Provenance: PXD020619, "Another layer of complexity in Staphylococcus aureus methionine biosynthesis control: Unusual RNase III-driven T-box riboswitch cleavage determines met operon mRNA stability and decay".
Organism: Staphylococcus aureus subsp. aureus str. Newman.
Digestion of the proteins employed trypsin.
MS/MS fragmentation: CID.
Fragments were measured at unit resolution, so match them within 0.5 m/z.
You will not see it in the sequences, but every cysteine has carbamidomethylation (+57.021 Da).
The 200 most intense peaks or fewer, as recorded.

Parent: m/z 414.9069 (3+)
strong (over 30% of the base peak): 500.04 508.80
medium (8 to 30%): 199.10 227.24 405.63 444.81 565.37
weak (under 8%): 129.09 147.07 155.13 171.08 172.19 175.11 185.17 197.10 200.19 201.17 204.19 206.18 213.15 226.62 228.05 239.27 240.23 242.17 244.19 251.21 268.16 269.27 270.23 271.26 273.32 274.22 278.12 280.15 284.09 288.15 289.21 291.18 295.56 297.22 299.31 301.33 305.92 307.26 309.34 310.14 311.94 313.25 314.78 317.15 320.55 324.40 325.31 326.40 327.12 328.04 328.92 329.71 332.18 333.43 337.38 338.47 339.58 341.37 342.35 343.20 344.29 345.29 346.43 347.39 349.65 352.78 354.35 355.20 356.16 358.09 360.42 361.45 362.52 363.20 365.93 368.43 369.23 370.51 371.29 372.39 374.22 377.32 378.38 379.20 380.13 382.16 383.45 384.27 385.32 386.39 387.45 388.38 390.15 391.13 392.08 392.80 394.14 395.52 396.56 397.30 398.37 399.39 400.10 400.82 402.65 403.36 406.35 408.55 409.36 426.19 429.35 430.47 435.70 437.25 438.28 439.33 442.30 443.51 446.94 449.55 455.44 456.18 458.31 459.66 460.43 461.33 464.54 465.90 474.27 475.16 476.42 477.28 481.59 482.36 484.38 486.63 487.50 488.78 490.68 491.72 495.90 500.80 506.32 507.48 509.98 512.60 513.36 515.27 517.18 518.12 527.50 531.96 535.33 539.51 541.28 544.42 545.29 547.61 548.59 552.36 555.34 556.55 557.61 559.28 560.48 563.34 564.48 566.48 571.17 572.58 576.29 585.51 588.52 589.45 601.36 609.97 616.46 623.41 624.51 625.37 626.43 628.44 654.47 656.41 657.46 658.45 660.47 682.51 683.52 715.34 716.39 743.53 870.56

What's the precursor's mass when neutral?
1241.699 Da, from (m/z − 1.00728) × 3.

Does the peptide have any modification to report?
No reportable modification.

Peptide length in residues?
Residue count: 11.

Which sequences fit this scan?
IIQALKDQADK [99%]

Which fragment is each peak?
352.78 y(6)²⁺, 444.81 y(8)²⁺, 508.80 y(9)²⁺, 565.37 y(10)²⁺, 227.24 b(2), 355.20 b(3), 559.28 y(5)-NH3, 500.04 y(9)-H2O²⁺, 199.10 a(2), 356.16 b(3) 13C, 560.48 y(5)-NH3 13C